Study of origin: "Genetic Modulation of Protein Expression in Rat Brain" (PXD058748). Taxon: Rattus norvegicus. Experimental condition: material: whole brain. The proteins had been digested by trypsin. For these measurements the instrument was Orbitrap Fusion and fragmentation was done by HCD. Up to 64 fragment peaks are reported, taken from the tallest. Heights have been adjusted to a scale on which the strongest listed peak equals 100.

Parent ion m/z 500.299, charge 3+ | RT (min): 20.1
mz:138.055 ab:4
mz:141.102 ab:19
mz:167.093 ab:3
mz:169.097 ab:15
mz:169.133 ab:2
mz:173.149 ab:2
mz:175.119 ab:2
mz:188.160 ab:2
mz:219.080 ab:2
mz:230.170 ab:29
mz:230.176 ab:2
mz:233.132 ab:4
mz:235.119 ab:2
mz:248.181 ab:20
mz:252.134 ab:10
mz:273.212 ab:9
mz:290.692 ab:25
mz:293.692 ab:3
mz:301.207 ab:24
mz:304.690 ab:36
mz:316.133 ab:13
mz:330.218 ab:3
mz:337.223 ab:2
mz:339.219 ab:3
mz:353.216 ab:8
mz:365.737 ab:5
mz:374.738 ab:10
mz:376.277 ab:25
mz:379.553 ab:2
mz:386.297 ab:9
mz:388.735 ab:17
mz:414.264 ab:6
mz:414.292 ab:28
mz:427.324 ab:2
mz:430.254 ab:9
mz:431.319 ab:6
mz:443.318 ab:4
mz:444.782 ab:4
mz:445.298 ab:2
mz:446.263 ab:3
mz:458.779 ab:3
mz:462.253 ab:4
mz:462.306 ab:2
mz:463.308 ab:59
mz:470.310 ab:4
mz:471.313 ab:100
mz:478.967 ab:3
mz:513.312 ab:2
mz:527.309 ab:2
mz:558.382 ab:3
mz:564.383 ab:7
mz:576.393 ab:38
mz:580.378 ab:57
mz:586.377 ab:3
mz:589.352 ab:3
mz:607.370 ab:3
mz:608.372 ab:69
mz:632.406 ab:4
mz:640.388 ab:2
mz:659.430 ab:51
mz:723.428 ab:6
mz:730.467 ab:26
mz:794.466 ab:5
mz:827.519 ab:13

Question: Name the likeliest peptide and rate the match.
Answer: [TMT6plex]-ALGHPAM[Oxidation]LSK[TMT6plex]
Match confidence: 99%

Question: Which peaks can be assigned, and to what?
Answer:
141.102  internal PA-CO
169.097  internal PA
219.080  internal AM[Oxidation]
230.170  tag ion
235.119  internal HP
273.212  a1
301.207  b1
304.690  b4^2
316.133  internal PAM[Oxidation]
353.216  b5^2
376.277  y1
386.297  a2
388.735  b6^2
414.264  y6-CH4SO^2
414.292  b2
443.318  a3
445.298  y2-H2O
446.263  y6^2
462.253  b7^2
463.308  y2
471.313  b3
478.967  p-CH4SO^3
558.382  y3-H2O
576.393  y3
580.378  a4
608.372  b4
659.430  y4-CH4SO
723.428  y4
730.467  y5-CH4SO
794.466  y5
827.519  y6-CH4SO

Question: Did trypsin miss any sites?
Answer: No.

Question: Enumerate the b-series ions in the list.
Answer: b1, b2, b3, b4, b5, b6 and b7.

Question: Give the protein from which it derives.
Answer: ubiquitinyl hydrolase 1 (Usp9x, A0A0G2K2C7), residues 1708 to 1717.